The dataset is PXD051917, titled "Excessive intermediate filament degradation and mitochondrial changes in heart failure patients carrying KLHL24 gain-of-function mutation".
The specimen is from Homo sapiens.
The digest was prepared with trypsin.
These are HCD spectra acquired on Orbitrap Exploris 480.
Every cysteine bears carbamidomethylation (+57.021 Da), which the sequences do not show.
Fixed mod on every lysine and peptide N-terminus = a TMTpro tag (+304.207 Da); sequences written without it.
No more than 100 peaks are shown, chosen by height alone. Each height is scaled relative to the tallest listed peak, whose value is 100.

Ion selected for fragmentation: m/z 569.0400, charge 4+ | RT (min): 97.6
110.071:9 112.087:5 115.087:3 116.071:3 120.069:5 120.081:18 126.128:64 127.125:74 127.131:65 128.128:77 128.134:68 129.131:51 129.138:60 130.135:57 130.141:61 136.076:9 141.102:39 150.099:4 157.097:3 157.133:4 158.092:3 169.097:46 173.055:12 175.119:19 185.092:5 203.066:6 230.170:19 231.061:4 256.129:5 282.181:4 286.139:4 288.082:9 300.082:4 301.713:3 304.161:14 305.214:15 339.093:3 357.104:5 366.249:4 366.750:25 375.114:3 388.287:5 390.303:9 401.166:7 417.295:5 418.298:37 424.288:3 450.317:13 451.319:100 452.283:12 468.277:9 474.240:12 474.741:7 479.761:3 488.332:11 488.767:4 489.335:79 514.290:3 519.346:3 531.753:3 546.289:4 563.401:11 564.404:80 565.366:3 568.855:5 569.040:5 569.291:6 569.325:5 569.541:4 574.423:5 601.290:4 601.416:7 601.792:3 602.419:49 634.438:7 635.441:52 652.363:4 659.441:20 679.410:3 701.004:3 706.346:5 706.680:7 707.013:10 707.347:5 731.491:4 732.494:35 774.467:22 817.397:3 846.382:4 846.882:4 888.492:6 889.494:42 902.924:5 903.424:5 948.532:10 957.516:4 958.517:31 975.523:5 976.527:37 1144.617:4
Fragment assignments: 175.12 (y1 +R) | 304.16 (y2 +E) | 546.29 (y4 +LE) | 474.24 (y7²⁺ +MNR) | 531.75 (y8²⁺ +D) | 452.28 (b1 +F) | 565.37 (b2 +L) | 679.41 (b3 +N) | 158.09 (y1-NH3) | 601.29 (y9-NH3²⁺) | 846.38 (y13-NH3²⁺) | 902.92 (y14-NH3²⁺) | 424.29 (a1) | 569.04 (precursor⁴⁺) | 112.09 (immonium R-NH3) | 120.08 (immonium F) | 305.21 (tag ion) | 126.13 (reporter ion) | 127.13 (reporter ion) | 127.13 (reporter ion) | 128.13 (reporter ion) | 128.13 (reporter ion) | 129.13 (reporter ion) | 129.14 (reporter ion) | 130.14 (reporter ion) | 130.14 (reporter ion) | 474.74 (y7²⁺ isotope) | 569.29 (precursor⁴⁺ isotope) | 569.54 (precursor⁴⁺ 2nd isotope) | 601.79 (y9-NH3²⁺ isotope) | 846.88 (y13-NH3²⁺ isotope) | 903.42 (y14-NH3²⁺ isotope)
Top candidate: FLNNFDRDMNRLEER [strong, 90%]
Mods: only the fixed ones
Calculated mass: 2272.1343 Da
Matched intensity: 42%
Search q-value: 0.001
From protein: 1,4-alpha-glucan-branching enzyme (GBE1, Q04446)
Residues: 579-593
Order taken from the database: N4-R7, M9-R11, L12-E13